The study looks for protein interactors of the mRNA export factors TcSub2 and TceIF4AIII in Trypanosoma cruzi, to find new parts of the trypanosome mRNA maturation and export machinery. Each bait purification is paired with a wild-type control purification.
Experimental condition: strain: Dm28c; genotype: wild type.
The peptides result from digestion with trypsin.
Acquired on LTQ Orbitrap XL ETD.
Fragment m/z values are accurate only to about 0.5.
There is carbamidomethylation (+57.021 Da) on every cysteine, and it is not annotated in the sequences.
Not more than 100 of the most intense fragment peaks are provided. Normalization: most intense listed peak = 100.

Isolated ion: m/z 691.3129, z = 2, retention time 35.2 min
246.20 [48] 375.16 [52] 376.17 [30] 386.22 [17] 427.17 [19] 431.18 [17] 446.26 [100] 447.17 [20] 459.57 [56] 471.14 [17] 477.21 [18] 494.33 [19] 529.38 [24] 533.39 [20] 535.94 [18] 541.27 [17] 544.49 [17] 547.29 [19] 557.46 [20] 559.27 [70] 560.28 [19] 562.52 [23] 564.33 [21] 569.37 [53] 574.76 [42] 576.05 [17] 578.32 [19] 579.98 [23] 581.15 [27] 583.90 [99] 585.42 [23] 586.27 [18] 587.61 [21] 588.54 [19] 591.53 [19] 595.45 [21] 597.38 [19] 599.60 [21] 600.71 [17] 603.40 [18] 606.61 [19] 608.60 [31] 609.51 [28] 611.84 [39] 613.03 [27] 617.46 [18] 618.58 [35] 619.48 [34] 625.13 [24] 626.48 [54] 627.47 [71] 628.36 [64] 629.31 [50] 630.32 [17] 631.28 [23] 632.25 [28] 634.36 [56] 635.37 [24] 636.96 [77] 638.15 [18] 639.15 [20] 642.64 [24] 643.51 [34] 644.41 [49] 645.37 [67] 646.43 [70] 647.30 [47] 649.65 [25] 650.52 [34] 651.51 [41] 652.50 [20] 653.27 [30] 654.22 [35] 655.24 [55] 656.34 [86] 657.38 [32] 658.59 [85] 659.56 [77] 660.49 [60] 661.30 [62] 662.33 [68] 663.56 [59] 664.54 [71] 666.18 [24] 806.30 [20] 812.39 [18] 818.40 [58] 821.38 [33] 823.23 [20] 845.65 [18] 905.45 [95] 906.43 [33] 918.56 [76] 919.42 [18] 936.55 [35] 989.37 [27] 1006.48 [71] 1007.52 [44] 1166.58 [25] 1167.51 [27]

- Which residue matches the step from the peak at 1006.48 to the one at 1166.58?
  The peaks are 160.10 apart, matching cysteine (C) with carbamidomethylation with residue mass 160.03.

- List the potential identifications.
  NTCTSMQIAEAR - 99%

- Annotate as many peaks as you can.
  246.20 is y_2; 375.16 is y_3; 446.26 is y_4; 447.17 is y_4 iso1; 477.21 is b_4; 541.27 is y_5-H2O; 559.27 is y_5; 560.28 is y_5 iso1; 564.33 is b_5; 583.90 is y_10 2+; 634.36 is y_11 2+; 806.30 is b_7-NH3; 818.40 is y_7; 823.23 is b_7; 905.45 is y_8; 906.43 is y_8 iso1; 989.37 is b_9-H2O; 1006.48 is y_9; 1007.52 is y_9 iso1; 1166.58 is y_10